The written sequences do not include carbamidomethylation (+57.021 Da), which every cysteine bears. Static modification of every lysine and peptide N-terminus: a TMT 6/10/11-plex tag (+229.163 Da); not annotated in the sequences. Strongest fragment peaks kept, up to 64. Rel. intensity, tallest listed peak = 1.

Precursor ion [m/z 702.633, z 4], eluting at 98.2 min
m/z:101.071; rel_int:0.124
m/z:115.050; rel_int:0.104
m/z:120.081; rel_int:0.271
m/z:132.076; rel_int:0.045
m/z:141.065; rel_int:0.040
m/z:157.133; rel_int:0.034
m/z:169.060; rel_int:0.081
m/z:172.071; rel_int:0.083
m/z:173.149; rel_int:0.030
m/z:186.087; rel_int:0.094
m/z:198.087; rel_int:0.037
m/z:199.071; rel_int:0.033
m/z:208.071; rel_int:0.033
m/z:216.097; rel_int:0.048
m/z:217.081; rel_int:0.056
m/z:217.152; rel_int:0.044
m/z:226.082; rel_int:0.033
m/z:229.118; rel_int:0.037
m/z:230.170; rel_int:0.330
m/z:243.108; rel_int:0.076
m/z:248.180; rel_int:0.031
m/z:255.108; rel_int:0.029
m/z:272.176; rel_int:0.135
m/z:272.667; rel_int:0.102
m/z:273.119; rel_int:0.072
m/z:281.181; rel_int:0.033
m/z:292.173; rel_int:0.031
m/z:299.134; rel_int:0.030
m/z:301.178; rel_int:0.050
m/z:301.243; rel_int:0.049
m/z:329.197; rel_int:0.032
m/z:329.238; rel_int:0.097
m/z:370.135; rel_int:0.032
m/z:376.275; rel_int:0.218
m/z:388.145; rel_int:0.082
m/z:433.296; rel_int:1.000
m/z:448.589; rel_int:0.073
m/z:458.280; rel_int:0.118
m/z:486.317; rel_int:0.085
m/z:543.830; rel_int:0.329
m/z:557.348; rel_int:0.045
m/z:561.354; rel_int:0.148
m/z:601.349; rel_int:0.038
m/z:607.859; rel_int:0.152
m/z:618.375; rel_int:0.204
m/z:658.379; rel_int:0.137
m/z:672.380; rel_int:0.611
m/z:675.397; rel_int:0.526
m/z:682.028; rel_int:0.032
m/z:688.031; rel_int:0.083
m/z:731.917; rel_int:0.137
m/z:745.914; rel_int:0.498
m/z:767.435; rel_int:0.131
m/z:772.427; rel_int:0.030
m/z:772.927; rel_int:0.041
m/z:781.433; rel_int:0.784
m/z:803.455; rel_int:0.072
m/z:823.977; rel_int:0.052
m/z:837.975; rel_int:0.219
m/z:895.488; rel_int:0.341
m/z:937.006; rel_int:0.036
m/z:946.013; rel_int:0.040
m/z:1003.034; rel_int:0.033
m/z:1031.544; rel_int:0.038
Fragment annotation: [(101.071, "imm Q"), (115.050, "internal-GG"), (120.081, "imm F"), (172.071, "internal-NG"), (186.087, "internal-GQ"), (198.087, "internal-TN-H2O"), (199.071, "internal-DT-H2O"), (216.097, "internal-TN"), (217.081, "internal-DT"), (217.152, "y2(2+)"), (229.118, "internal-EV"), (230.170, "intact tag"), (243.108, "internal-NGA"), (255.108, "internal-TNG-H2O"), (272.667, "y3-NH3(2+)"), (273.119, "internal-TNG"), (281.181, "y3(2+)"), (301.178, "y4-NH3(2+)"), (301.243, "a1"), (329.238, "b1"), (376.275, "y1"), (388.145, "internal-DTNG"), (433.296, "y2"), (458.280, "b2"), (486.317, "b5(2+)"), (543.830, "b6(2+)"), (557.348, "b3"), (561.354, "y3"), (601.349, "y4-NH3"), (607.859, "b7(2+)"), (618.375, "y4"), (672.380, "b8(2+)"), (675.397, "y5"), (745.914, "b9(2+)"), (772.427, "b10-H2O(2+)"), (772.927, "b10-NH3(2+)"), (781.433, "b10(2+)"), (803.455, "y7"), (837.975, "b11(2+)"), (895.488, "b12(2+)"), (937.006, "b13-H2O(2+)"), (946.013, "b13(2+)"), (1003.034, "b14(2+)"), (1031.544, "b15(2+)")]
Proposed peptide: VEVGKDQEFAIDTNGAGGQGK, near certain
Modified residues: only the fixed ones | Elemental formula: C113[13C]12H202N29[15N]3O40 | Monoisotopic mass: 2806.5070 Da | Explained intensity: 86% | Bond coverage: 19 of 20 | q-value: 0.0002 | Protein's organism: Mus musculus | Neutral mass: 2806.503 Da

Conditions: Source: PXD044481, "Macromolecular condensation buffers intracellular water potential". organism=Mus musculus. Sample conditions: material: primary lung fibroblasts; tmt channels: control, hypoosmotic, hyperosmotic, low temperature, high temperature (duplicates) mixed in one run. Digested with trypsin. Data were collected with HCD fragmentation on Q Exactive.